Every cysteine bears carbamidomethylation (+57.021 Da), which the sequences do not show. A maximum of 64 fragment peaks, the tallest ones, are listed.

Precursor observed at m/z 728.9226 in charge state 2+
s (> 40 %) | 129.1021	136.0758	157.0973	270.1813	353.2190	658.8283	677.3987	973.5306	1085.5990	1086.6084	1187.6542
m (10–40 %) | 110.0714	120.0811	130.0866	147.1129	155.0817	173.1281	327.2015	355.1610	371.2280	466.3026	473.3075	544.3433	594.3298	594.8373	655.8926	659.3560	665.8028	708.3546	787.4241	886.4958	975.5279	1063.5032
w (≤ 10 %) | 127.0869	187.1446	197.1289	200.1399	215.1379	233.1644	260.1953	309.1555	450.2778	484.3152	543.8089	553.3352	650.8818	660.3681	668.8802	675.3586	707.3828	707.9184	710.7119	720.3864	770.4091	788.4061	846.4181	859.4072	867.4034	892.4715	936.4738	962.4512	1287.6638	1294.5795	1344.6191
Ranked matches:
  [+43.0058]-LITLSVQDAPTKK 0.99
Modified residues: carbamylation on the N-terminus
Error: +0.7 ppm
Share of listed intensity explained: 54%
Bond coverage: 9 of 12
Protein's organism: Homo sapiens
Neutral mass: 1455.831 Da
Stretches of unproven order: Q7-D8, P10-K12
Ion assignments: 129.1021 a(1), 130.0866 y(1)-NH3, 147.1129 y(1), 157.0973 b(1), 187.1446 internal-IT-CO, 197.1289 internal-IT-H2O, 215.1379 internal-IT, 270.1813 b(2), 327.2015 internal-PTK, 353.2190 b(3)-H2O, 371.2280 b(3), 466.3026 b(4)-H2O, 473.3075 y(4), 484.3152 b(4), 543.8089 y(10)++, 544.3433 y(5), 553.3352 b(5)-H2O, 594.3298 y(11)++, 650.8818 y(12)++, 770.4091 y(7)-NH3, 787.4241 y(7), 886.4958 y(8), 973.5306 y(9), 1086.6084 y(10), 1187.6542 y(11)

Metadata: Sample source (organism): Homo sapiens. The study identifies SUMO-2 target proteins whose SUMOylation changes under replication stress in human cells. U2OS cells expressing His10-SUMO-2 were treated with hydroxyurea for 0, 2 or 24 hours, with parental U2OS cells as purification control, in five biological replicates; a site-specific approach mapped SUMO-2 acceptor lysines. Proteins were proteolysed with trypsin. Fragmentation method: HCD.